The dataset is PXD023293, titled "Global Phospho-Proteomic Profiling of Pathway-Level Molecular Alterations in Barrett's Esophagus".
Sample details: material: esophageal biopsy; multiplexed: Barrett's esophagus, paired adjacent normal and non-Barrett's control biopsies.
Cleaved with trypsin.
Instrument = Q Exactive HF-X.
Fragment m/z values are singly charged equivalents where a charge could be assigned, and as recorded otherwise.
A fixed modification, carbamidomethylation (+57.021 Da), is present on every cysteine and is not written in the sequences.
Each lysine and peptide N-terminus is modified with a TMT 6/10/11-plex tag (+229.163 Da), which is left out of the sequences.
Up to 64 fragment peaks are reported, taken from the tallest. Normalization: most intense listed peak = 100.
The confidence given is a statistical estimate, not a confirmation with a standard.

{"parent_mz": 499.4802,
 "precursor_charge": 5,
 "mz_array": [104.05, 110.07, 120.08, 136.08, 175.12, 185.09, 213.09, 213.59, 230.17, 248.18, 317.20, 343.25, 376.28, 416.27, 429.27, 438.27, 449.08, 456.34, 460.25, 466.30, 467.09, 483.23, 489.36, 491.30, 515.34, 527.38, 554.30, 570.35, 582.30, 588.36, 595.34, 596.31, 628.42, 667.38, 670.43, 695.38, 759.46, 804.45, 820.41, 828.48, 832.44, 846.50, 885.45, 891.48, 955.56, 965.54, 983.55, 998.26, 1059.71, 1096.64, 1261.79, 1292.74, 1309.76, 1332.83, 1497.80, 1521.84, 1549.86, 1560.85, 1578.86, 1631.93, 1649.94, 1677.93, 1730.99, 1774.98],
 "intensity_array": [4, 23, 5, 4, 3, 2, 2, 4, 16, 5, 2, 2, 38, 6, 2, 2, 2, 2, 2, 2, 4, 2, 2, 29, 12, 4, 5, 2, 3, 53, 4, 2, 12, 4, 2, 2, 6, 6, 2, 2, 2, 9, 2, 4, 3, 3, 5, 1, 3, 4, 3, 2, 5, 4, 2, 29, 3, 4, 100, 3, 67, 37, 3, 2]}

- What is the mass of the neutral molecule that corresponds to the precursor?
  2492.365 Da. Working: subtract the proton mass 1.00728 from the m/z, then multiply by 5.

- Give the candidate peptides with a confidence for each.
  SVVLMSHLGRPDGVPMPDK - near certain

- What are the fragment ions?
  104.05 → imm. M
110.07 → imm. H
185.09 → PD-CO internal
213.09 → PD internal
230.17 → tag ion
317.20 → b1
376.28 → y1
416.27 → b2
491.30 → y2
515.34 → b3
570.35 → y3-H2O
588.36 → y3
628.42 → b4
759.46 → b5
828.48 → b6-H2O
846.50 → b6
955.56 → a7
965.54 → b7-H2O
983.55 → b7
1096.64 → b8
1292.74 → b10-NH3
1309.76 → b10
1521.84 → b12
1560.85 → b13-H2O
1578.86 → b13
1649.94 → a14
1677.93 → b14
1774.98 → b15

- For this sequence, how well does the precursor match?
  The error is -0.1 ppm relative to the theoretical m/z of 499.4803.

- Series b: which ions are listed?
  b1, b2, b3, b4, b5, b6, b7, b8, b10, b12, b13, b14 and b15.